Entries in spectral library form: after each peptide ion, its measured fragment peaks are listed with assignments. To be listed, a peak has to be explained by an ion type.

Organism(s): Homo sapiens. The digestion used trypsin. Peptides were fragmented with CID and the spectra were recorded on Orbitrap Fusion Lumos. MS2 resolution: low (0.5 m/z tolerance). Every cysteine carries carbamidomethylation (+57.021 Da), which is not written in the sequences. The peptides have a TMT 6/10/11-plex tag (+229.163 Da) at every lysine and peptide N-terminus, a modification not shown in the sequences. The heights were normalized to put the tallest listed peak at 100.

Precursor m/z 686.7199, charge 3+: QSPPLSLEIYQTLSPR
272.11/9 <y2>; 359.15/38 <y3>; 360.15/3 <y3 isotope>;
472.31/3 <y4>; 541.29/9 <b8 2+>; 573.35/3 <y5>;
597.97/13 <b9 2+>; 752.41/2 <b5>; 785.06/18 <b12-H2O 2+>;
794.05/17 <b12 2+>; 841.62/100 <b13-H2O 2+>; 850.42/18 <b13 2+>;
851.03/8 <y15 2+>; 864.47/4 <y7>; 885.10/5 <b14-H2O 2+>;
894.17/35 <b14 2+>; 1081.57/3 <b8>
Assignment confidence: near certain

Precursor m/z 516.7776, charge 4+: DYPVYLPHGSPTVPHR
175.06/3 <y1>; 205.16/18 <y3 2+>; 303.19/20 <b3 2+>;
312.11/4 <y2>; 409.23/100 <y3>; 410.36/19 <y3 isotope>;
434.27/9 <b5 2+>; 508.16/53 <b2 or y4>; 533.83/10 <y10-H2O 2+>;
542.78/16 <y10 2+>; 672.04/8 <y12-H2O 2+>; 679.92/10 <b10 2+>;
681.01/72 <y12 2+>; 704.38/12 <b4>; 706.40/2 <y6>;
730.34/6 <y13 2+>; 770.04/94 <b12-H2O 2+ or y14-H2O 2+>; 779.01/76 <b12 2+ or y14 2+>;
819.57/11 <b13-H2O 2+>; 828.62/42 <b13 2+>; 867.44/9 <b5>;
980.56/4 <b6>
Assignment confidence: near certain

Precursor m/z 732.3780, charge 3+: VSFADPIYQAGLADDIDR
290.13/3 <y2>; 403.21/3 <y3>; 423.78/10 <b6 2+>;
480.29/11 <b7 2+>; 518.19/11 <y4>; 537.33/8 <y10 2+>;
561.81/37 <b8 2+>; 615.22/3 <y5-H2O>; 618.83/26 <y11 2+>;
625.89/18 <b9 2+>; 633.26/44 <y5>; 661.46/100 <b10 2+>;
690.03/67 <b11 2+>; 704.31/46 <y6>; 705.29/11 <y6 isotope>;
746.51/38 <b12 2+>; 749.36/20 <b5>; 750.40/3 <b5 isotope>;
782.02/50 <b13 2+>; 817.42/16 <y7>; 856.45/5 <y8-H2O>;
874.44/64 <y8>; 875.41/11 <y8 isotope>; 945.46/18 <y9>;
946.45/4 <y9 isotope>; 953.65/13 <b16 2+>; 959.52/49 <b7>;
960.48/13 <b7 isotope>; 1073.50/9 <y10>; 1122.55/18 <b8>;
1236.61/4 <y11>; 1250.65/4 <b9>
Assignment confidence: near certain